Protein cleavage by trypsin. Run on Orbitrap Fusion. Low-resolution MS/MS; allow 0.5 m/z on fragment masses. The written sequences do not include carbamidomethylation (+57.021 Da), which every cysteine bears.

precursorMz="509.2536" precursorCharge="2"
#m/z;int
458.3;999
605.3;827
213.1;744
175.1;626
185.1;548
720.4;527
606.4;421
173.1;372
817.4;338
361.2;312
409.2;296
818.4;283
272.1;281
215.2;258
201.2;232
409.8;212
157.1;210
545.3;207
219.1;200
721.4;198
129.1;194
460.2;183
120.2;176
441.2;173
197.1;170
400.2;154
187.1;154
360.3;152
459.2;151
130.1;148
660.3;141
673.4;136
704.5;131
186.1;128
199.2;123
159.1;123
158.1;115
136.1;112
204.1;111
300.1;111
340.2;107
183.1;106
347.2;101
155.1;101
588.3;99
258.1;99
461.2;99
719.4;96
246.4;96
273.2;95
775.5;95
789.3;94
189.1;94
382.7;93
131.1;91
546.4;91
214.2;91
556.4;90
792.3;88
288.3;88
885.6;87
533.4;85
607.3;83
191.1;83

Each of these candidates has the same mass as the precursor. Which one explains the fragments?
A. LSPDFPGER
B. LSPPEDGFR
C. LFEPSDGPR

A: LSPDFPGER. Series b and y, matched ions: 9 for A, 6 for B and 2 for C.

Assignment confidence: very high
Peak identities:
120.2: F immonium
173.1: a2
175.1: y1
183.1: b2-H2O
201.2: b2
361.2: y3
409.2: y7(2+)
441.2: y4-NH3
458.3: y4
459.2: y4 isotope
588.3: y5-NH3
605.3: y5
606.4: y5 isotope
720.4: y6
721.4: y6 isotope
817.4: y7